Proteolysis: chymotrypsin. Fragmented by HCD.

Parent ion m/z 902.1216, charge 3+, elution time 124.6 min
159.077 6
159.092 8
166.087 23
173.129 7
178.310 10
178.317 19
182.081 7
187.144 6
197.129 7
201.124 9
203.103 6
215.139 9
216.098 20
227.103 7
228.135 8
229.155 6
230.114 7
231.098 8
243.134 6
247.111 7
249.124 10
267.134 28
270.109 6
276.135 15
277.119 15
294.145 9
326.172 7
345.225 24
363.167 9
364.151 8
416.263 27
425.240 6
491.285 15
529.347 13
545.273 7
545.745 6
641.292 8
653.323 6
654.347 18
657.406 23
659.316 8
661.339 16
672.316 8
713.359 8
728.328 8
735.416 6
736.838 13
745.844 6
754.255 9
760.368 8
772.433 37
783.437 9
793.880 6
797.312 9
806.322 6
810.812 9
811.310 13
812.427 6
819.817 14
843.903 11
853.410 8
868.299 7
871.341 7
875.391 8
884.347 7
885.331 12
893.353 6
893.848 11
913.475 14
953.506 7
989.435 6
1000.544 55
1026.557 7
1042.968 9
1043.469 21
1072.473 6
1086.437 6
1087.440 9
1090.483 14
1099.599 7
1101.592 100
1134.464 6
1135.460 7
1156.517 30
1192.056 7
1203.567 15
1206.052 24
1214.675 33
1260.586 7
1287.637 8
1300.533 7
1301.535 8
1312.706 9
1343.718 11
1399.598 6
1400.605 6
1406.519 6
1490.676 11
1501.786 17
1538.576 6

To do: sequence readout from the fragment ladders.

Precursor m/z = 902.1216, charge = 3+, neutral mass = 2703.343 Da.

Starting from water plus a proton (19.018), the y series reads from the C-terminus:
y 345.225: +326.207 = a stretch of undetermined residues
y 416.263: +71.038 = A
y 529.347: +113.084 = L/I
y 657.406: +128.059 = Q
y 772.433: +115.027 = D
y 1000.544: +228.111 = a gap, perhaps D + L/I, or E + V, or M + P
y 1101.592: +101.048 = T
y 1214.675: +113.083 = L/I
y 1343.718: +129.043 = E
y 1501.786: +158.068 = a gap, perhaps A + S, or G + T
Last y ion to MH+: 1202.56 = a stretch of undetermined residues

Start at 1.007 (a proton) and follow the b series from the N-terminus:
b2 231.098: +230.091 = a gap, perhaps E + T, or M + V
b4 545.273: +314.175 = a gap, perhaps K + W
b5 659.316: +114.043 = N
b6 760.368: +101.052 = T
b7 875.391: +115.023 = D
b8 989.435: +114.044 = N
b9 1090.483: +101.048 = T
b10 1203.567: +113.084 = L/I
b11 1260.586: +57.019 = G
b13 1490.676: +230.090 = a gap, perhaps E + T, or M + V

The complement of y 1343.718 lies 101.05 from b 1260.586: T

These singly charged ions give only part of the sequence: <230.091><314.175>NTDNTLGTELT<228.111>DQLA<326.207>. L is written for L/I.

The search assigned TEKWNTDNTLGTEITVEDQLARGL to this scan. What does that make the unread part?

230.091 Da is TE, whose residues add up to 230.090.
314.175 Da is KW, whose residues add up to 314.174.
228.111 Da is VE, whose residues add up to 228.111.
326.207 Da is RGL, whose residues add up to 326.207.
Total: 2703.335 Da calculated, 2703.343 Da from the precursor.

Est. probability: 99%
Matched peaks: 345.225 is y3 +RGL, 416.263 is y4 +A, 529.347 is y5 +L, 657.406 is y6 +Q, 772.433 is y7 +D, 1000.544 is y9 +VE, 1101.592 is y10 +T, 1214.675 is y11 +I, 1343.718 is y12 +E, 1501.786 is y14 +GT, 231.098 is b2 +TE, 545.273 is b4 +KW, 659.316 is b5 +N, 760.368 is b6 +T, 875.391 is b7 +D, 989.435 is b8 +N, 1090.483 is b9 +T, 545.745 is b9^2, 1203.567 is b10 +L, 1260.586 is b11 +G, 1490.676 is b13 +TE, 745.844 is b13^2, 1072.473 is b9-18, 672.316 is b12-18^2, 736.838 is b13-18^2, 793.880 is b14-17^2, 843.903 is b15-18^2, 203.103 is a2, 159.077 is GT internal, 173.129 is TV-28 internal, 187.144 is TL-28 internal, 197.129 is TL-18 internal, 201.124 is TV internal, 215.139 is TL internal, 216.098 is NT internal, 243.134 is EI internal, 159.092 is imm. W